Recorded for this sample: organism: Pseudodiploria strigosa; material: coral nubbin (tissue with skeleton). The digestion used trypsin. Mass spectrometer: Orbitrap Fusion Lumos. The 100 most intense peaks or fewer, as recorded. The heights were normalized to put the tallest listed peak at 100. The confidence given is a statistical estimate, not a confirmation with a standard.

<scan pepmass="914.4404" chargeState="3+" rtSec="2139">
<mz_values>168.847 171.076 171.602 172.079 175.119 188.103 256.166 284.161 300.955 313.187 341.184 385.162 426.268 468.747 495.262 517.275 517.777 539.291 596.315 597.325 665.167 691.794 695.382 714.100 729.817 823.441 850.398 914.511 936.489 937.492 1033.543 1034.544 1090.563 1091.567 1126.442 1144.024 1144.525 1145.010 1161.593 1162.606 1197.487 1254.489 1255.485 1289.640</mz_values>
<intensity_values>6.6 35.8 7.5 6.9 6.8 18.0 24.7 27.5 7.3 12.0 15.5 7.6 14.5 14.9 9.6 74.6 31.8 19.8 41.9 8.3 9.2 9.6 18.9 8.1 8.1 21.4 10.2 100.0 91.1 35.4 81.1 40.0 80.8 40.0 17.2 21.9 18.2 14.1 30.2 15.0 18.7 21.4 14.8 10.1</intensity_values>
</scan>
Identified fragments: y_1 +R (175.119); y_5 (539.291); y_6 +G (596.315); y_7 +V (695.382); y_9 +GA (823.441); y_10 +P(ox) (936.489); y_10²⁺ (468.747); y_11 +P (1033.543); y_11²⁺ (517.275); y_12 +G (1090.563); y_13 +A (1161.593); b_3 +GLP(ox) (284.161); b_4 +G (341.184); a_3 (256.166); a_4 (313.187); int P(ox)G (171.076); int P(ox)G 13C (172.079); y_11²⁺ 13C (517.777); y_10 13C (937.492); y_11 13C (1034.544); y_12 13C (1091.567); y_13 13C (1162.606)
Peptide: GLP(ox)GIPGKDGENGEDGAAGPP(ox)GAVGPP(ox)GPR (0.35); or anything else (0.65)